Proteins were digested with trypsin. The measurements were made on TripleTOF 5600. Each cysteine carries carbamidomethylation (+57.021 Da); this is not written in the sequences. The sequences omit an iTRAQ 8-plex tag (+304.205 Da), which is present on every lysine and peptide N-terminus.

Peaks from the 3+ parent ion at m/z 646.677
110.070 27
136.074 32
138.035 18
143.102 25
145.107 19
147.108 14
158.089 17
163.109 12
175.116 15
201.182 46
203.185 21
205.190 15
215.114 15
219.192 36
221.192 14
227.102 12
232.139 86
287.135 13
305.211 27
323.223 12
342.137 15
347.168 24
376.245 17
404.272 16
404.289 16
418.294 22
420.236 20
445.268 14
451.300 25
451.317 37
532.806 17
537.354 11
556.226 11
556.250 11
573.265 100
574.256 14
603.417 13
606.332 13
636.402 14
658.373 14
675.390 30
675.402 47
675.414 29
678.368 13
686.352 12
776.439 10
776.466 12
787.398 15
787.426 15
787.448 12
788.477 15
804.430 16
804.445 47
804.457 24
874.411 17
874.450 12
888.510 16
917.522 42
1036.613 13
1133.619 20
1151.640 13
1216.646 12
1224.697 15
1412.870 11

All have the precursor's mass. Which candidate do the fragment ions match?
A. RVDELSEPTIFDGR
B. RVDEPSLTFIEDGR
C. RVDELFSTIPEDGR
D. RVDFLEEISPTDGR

The peptide is RVDELFSTIPEDGR (C).

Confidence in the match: 99%
Labelled peaks: y1 (175.12); y2 (232.14); y3 (347.17); y5 (573.27); y5^2+ (287.14); y6 (686.35); y7 (787.40); y8 (874.41); b3 (675.41); b4 (804.46); b5 (917.52); b6^2+ (532.81); b7 (1151.64); y1-NH3 (158.09); y2-NH3 (215.11); y5-NH3 (556.23); b3-NH3 (658.37); b4-NH3 (787.43); b7-H2O (1133.62); intact tag (305.21)